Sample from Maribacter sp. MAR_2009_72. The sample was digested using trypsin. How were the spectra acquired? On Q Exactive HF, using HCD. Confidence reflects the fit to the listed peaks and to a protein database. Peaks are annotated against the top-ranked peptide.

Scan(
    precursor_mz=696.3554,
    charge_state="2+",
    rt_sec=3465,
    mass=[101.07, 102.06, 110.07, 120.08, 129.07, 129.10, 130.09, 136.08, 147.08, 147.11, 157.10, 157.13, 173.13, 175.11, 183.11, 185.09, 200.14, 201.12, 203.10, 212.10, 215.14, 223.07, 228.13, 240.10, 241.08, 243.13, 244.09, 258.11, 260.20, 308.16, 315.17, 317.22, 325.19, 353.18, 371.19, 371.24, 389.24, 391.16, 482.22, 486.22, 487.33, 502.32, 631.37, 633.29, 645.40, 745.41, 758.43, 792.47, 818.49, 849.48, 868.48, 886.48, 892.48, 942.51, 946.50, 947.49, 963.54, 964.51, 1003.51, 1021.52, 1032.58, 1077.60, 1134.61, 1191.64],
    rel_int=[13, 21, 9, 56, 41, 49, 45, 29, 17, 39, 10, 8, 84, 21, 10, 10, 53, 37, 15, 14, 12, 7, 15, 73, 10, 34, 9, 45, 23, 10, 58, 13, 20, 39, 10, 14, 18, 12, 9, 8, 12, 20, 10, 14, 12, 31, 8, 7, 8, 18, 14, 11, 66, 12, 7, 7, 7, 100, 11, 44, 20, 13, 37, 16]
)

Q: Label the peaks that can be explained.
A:
- imm Q, 101.07
- a1, 102.06
- imm F, 120.08
- y1-H2O, 129.10
- y1-NH3, 130.09
- y1, 147.11
- b2-H2O, 240.10
- b2-NH3, 241.08
- b2, 258.11
- y2, 260.20
- b3-H2O, 353.18
- b3, 371.19
- y3, 389.24
- int. EFN, 391.16
- b4-H2O, 482.22
- int. NEIE, 486.22
- y4, 502.32
- y5, 631.37
- y6, 745.41
- y7, 892.48
- y8-H2O, 1003.51
- y8, 1021.52
- y9, 1134.61

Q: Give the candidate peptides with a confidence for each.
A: {"EQLEFNEIELK": 0.99}

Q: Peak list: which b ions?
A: b2 and b3.

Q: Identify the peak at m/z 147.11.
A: m/z 147.11 is labelled y1, which refers to the last residue (K), charge 1+.

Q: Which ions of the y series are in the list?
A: y1, y2, y3, y4, y5, y6, y7, y8 and y9.